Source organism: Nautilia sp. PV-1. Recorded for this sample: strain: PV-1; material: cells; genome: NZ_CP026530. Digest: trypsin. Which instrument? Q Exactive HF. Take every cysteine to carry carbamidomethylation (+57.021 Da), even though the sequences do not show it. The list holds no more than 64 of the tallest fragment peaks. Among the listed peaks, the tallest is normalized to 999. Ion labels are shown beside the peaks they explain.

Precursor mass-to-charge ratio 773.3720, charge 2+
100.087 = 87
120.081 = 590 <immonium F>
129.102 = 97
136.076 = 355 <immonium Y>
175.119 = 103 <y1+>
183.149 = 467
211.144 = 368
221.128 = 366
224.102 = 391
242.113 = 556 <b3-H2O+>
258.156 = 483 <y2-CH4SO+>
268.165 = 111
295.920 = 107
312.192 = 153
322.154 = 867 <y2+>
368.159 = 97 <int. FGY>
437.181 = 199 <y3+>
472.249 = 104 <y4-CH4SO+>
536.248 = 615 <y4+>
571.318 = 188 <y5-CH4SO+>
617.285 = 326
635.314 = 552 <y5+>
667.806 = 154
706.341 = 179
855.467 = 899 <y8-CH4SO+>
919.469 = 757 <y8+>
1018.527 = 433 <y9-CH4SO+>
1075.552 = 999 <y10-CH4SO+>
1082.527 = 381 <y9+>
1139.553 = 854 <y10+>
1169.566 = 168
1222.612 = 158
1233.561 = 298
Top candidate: GTTFGYGNLVVDM(ox)R
Confidence in the match: very high
Calculated monoisotopic mass: 1544.7293 Da; Precursor error: +0.1 ppm; Share of listed intensity explained: 72%; Bond coverage: 8 of 13; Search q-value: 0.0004; Residues whose order the peaks leave open: G1-F4, G7-L9